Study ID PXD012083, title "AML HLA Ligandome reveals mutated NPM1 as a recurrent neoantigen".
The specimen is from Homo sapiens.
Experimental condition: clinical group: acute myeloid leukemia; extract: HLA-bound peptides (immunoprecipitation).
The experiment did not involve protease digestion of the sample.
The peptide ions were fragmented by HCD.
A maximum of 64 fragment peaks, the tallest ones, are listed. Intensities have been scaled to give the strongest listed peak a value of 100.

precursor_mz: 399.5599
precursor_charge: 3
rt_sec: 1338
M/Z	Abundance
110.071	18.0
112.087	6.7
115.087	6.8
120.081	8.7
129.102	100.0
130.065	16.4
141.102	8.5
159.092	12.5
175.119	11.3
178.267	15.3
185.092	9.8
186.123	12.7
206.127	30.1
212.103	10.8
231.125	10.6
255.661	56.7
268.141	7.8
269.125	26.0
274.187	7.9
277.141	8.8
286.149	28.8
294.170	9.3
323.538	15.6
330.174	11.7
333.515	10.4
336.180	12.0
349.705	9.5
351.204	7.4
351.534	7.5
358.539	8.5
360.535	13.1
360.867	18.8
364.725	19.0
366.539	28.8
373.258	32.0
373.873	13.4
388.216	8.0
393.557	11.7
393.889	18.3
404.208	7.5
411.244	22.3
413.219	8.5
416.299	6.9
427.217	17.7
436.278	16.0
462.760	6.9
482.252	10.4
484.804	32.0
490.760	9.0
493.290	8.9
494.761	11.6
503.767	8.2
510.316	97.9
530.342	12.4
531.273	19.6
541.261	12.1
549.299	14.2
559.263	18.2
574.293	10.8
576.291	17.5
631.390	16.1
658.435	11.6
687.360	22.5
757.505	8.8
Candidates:
  ERWSKHRVV - almost certain, 99%
Precursor mass error: +0.4 ppm
Bond coverage: 5 of 8
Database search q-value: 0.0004
Source protein: Cytoplasmic dynein 1 intermediate chain 2 (DYNC1I2, Q13409)
Residues: 274-282
Observed mass: 1195.658 Da
Peak labels: 110.07 is Imm-H | 112.09 is Imm-R-NH3 | 159.09 is Imm-W | 255.66 is y4++ | 268.14 is b2-H2O | 269.13 is b2-NH3 | 286.15 is b2 | 373.26 is y3 | 393.56 is precursor-H2O+++ | 393.89 is precursor-NH3+++ | 482.25 is b7-NH3++ | 490.76 is b7++ | 493.29 is y4-NH3 | 510.32 is y4 | 541.26 is b4-H2O | 559.26 is b4 | 687.36 is b5